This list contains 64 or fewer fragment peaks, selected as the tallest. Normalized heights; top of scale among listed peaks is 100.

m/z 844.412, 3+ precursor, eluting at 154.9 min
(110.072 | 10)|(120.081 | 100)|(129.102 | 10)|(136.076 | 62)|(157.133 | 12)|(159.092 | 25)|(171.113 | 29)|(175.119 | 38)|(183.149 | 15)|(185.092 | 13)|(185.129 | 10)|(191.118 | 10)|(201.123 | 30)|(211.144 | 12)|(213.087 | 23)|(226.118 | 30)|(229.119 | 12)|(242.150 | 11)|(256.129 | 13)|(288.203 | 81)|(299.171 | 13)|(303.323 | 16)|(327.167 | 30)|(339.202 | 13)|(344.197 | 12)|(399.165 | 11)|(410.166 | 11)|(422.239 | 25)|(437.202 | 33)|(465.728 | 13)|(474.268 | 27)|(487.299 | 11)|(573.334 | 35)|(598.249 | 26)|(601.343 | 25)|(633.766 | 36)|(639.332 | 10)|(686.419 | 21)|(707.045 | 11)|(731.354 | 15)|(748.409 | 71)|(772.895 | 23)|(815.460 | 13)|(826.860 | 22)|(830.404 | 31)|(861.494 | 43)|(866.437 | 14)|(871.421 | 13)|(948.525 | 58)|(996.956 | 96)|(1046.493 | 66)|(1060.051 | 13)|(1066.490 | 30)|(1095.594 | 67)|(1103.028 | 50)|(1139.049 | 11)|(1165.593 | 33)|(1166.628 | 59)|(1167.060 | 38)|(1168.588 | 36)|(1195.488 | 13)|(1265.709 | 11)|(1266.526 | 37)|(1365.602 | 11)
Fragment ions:
120.081  F immonium
157.133  internal-AL-CO
171.113  a2
175.119  y1
185.129  internal-AL
201.123  internal-SI
226.118  internal-PGA
242.150  internal-LQ
256.129  b3
299.171  a4
327.167  b4
339.202  internal-PGAL
422.239  b5-H2O
487.299  y4
601.343  y5
748.409  y6
772.895  y14++
830.404  y15++
861.494  y7
948.525  y8
996.956  y18++
1046.493  y19++
1095.594  y9
1103.028  y20++
1166.628  y10
1167.060  y22++
1195.488  b12
1265.709  y11
1266.526  b13
1365.602  b14
Plausible peptides:
* TPGALVSMDDGEAVAFSIFNLQAR, carrying a sodium ion in place of a proton (+21.982 Da) at an undetermined site	very likely, 90%
Neutral mass: 2530.214 Da

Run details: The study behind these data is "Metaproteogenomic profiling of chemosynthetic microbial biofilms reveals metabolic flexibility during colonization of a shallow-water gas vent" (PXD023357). Sample conditions: organism: microbial mat metagenome (Epsilon- and Gammaproteobacteria); material: filamentous microbial biofilm; setting: shallow-water marine gas vent, about 3 m depth; extract: total protein, Laemmli buffer and urea, in-gel trypsin digest; method: label-free nanoLC-MS/MS, C18, Q Exactive HF, data-dependent acquisition. Peptides were generated by digestion with trypsin.